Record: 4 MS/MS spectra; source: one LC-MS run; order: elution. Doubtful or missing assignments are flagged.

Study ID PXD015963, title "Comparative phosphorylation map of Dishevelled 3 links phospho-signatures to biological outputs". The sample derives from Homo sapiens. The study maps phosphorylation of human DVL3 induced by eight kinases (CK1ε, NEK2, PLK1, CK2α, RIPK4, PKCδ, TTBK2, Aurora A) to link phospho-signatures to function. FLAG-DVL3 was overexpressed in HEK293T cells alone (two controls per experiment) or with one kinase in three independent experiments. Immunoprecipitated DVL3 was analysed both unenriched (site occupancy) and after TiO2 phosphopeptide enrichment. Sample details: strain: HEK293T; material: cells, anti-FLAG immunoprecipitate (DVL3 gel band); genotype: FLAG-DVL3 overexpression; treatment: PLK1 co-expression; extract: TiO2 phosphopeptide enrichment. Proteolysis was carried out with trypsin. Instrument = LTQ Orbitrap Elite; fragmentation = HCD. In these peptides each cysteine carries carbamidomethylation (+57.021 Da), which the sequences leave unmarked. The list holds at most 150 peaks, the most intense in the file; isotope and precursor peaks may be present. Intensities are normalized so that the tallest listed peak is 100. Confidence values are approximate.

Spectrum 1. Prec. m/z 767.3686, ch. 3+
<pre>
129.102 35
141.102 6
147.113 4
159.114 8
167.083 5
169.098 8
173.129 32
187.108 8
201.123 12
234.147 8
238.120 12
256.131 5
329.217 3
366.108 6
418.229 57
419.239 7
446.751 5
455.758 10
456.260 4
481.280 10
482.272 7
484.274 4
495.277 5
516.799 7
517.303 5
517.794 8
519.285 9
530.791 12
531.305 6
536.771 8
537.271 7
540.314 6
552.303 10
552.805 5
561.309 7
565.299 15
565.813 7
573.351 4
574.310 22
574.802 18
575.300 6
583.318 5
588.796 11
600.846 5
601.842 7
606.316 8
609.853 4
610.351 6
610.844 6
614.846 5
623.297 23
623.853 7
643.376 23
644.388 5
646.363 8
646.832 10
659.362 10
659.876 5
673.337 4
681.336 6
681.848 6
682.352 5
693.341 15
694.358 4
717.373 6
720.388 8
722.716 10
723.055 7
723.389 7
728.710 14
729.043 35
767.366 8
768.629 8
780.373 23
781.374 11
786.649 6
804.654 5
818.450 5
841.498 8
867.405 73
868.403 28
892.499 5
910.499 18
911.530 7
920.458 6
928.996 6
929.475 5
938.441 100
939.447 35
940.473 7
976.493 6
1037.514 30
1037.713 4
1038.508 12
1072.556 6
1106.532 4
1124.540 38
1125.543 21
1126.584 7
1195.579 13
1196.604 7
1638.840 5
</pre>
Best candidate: SLKKDAPTS[+79.9663]PASVASSSSTPSSK [probable]; or SLKKDAPT[+79.9663]SPASVASSSSTPSSK [outside chance]
These differ only in where the modification sits.
Monoisotopic mass: 2299.0945 Da; Mass error: -4.6 ppm; Organism: Homo sapiens
Annotation (first sequence):
129.10	y1-H2O
141.10	int AP-CO
147.11	y1
159.11	int SV-CO
169.10	int AP
173.13	a2
187.11	int SV
201.12	b2
234.15	y2
238.12	int PAS-H2O
256.13	int PAS
329.22	b3
366.11	int PTS[+79.9663]
418.23	y4
455.76	b9-H3PO4++
456.26	b9-H3PO4++ 13C
519.29	y5
583.32	b12-H3PO4++
588.80	b11++
606.32	y6
623.30	b12-H2O++
643.38	b6
681.34	y15-H3PO4++
681.85	b13++
682.35	b13++ 13C
693.34	y7
780.37	y8
781.37	y8 13C
867.41	y9
868.40	y9 13C
910.50	b9-H3PO4
938.44	y10
939.45	y10 13C
1037.51	y11
1106.53	y12-H2O
1124.54	y12
1125.54	y12 13C
1195.58	y13

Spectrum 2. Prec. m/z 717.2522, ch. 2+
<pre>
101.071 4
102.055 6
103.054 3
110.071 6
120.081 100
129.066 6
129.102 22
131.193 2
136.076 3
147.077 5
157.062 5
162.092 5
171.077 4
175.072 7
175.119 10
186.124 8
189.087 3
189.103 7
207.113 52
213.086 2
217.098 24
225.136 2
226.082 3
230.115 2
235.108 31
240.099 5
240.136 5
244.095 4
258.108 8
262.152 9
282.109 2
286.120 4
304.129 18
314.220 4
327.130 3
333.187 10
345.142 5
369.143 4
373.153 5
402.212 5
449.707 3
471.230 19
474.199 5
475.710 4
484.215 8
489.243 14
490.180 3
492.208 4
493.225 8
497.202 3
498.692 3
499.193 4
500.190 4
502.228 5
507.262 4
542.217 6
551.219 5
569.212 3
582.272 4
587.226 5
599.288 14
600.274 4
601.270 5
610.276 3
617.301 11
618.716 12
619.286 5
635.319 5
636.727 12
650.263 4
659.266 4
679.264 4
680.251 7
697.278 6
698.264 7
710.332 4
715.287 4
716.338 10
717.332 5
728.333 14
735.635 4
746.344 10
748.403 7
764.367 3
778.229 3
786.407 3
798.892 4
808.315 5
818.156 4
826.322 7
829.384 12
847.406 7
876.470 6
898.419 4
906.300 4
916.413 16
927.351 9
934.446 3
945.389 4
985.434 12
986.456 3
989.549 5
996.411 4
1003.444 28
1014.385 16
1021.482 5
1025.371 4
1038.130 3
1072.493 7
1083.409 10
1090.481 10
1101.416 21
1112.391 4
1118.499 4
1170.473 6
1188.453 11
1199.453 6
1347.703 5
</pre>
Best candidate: FSSS[+79.9663]TEQSS[+79.9663]ASR [uncertain]; or FSSST[+79.9663]EQSS[+79.9663]ASR [uncertain]
These differ only in where the modification sits.
Annotation (first sequence):
101.07	imm. Q
102.06	imm. E
120.08	imm. F
147.08	int SS-CO
157.06	int SS-H2O
175.07	int SS
175.12	y1
207.11	a2
217.10	b2-H2O
230.12	int EQ-CO
235.11	b2
240.10	int EQ-H2O
258.11	int EQ
262.15	y2
304.13	b3-H2O
327.13	int EQS-H2O
333.19	y3
345.14	int EQS
402.21	y4-H3PO4
489.24	y5-H3PO4
492.21	b5-H3PO4
500.19	y4
551.22	y10-H3PO4++
569.21	y5-H2O
587.23	y5
617.30	y6-H3PO4
697.28	y6-H2O
698.26	y6-NH3
715.29	y6
746.34	y7-H3PO4
826.32	y7-H2O
847.41	y8-H3PO4
927.35	y8-H2O
1014.39	y9-H3PO4
1101.42	y10-H3PO4
1112.39	y9
1188.45	y11-H3PO4

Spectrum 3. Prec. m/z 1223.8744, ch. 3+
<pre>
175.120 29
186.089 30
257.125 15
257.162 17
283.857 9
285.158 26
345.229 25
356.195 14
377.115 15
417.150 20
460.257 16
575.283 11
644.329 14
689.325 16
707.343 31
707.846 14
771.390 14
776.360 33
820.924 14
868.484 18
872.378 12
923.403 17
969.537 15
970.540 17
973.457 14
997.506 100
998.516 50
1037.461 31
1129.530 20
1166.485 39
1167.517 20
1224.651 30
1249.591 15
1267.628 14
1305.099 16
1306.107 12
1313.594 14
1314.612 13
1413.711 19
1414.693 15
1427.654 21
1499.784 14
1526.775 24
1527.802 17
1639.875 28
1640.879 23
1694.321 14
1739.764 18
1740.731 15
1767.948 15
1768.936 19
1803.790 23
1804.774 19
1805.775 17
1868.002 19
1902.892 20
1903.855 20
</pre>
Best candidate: GGAVAADGRIEPGDMLLQVNDVNFENMS[+79.9663]NDDAVR [probable]
Monoisotopic mass: 3668.6236 Da; Mass error: -6.1 ppm
Annotation:
175.12	y1
186.09	b3
257.16	y2-NH3
285.16	b4
345.23	y3
356.20	b5
460.26	y4
575.28	y5
689.33	y6
997.51	b11
998.52	b11 13C
1249.59	b14-NH3
1739.76	b33-NH3++

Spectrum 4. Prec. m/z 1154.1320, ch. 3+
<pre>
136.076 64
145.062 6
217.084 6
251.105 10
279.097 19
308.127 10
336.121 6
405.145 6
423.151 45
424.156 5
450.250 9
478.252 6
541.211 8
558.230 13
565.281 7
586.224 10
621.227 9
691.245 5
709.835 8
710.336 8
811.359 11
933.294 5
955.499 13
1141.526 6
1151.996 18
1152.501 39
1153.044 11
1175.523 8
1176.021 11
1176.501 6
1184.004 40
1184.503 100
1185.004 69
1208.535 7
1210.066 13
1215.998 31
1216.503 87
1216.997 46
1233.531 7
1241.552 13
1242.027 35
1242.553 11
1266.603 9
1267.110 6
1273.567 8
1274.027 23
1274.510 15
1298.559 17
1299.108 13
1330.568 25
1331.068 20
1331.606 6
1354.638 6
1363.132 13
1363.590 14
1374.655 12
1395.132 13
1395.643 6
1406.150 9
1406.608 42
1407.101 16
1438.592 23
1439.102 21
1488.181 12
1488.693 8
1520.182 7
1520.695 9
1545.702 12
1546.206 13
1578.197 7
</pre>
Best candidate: SGYDYSELDPEM[+15.9949]EM[+15.9949]AYEGQYDAYRDQFR [probable]
Monoisotopic mass: 3459.3820 Da; Mass error: -2.3 ppm; Organism: Homo sapiens
Annotation:
136.08	imm. Y
145.06	b2
308.13	b3
336.12	int GYD
405.15	b4-H2O
423.15	b4
424.16	b4 13C
450.25	y3
478.25	y7++
565.28	y4
586.22	b5
709.84	y11++
710.34	y11++ 13C
955.50	y7
1216.00	y19++
1216.50	y19++ 13C
1217.00	y19++ 13C2